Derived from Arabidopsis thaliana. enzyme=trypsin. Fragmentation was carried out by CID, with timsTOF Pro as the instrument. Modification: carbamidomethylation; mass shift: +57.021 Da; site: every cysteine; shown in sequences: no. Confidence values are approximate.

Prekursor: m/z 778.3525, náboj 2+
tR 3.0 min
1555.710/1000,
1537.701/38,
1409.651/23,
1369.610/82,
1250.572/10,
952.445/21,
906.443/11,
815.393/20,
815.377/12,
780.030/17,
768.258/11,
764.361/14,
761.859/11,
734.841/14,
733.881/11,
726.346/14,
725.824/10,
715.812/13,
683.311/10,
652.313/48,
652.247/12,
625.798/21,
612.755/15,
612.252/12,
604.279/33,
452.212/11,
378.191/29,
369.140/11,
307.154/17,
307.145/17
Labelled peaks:
m/z 1555.710: p
m/z 1369.610: y10
m/z 652.313: y5
m/z 604.279: b5
m/z 378.191: y3
m/z 952.445: y7
m/z 307.145: y2
m/z 734.841: y11^2
m/z 815.377: y6
m/z 725.824: y11-H2O^2
Best hit: SVCKEHYHHACK
ID confidence: high, 90%
Chemical formula: C65H98N22O19S2
Calculated monoisotopic mass: 1554.6820 Da
Mass error: +5.4 ppm
Matched intensity: 81%
Bonds covered: 7 of 11
Measured neutral mass: 1554.690 Da
Order taken from the database: C3-E5, C11-K12